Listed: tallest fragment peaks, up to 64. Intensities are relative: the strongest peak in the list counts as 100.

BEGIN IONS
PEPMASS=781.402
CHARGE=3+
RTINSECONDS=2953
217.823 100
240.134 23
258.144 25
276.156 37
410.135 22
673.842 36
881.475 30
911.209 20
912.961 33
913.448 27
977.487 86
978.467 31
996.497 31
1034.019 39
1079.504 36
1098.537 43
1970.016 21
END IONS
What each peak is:
258.144 → y2-H2O
276.156 → y2
673.842 → y11²⁺
881.475 → b9
912.961 → b17²⁺
977.487 → b18²⁺
996.497 → b10
1034.019 → b19²⁺
1098.537 → b20²⁺
Top hit: RGLGAPLTDDQQSRLSEEIEK (probable, 90%)
Chemical formula: C97H164N30O37; Monoisotopic mass: 2341.1874 Da; Explained intensity: 56%; Backbone bonds with an ion: 6 of 20; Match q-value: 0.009; Protein: TRIO and F-actin-binding protein (Triobp, Q99KW3); Species: Mus musculus; Observed mass: 2341.184 Da; Stretches of unproven order: R1-D9, Q11-E17

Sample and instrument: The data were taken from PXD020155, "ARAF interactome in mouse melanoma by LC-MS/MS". The sample comes from Mus musculus. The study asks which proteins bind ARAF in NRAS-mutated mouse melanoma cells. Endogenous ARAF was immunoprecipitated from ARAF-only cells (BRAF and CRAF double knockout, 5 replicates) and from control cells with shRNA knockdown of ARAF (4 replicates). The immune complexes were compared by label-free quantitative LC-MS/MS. Recorded for this sample: strain: NRAS-mutated mouse melanoma cells; material: cultured melanoma cells; medium: HAM F-12 with 10% fetal bovine serum; extract: anti-ARAF immunoprecipitation, on-bead tryptic digest. For digestion, trypsin was used. The fragmentation method was HCD, and the measurements were made on Q Exactive HF-X.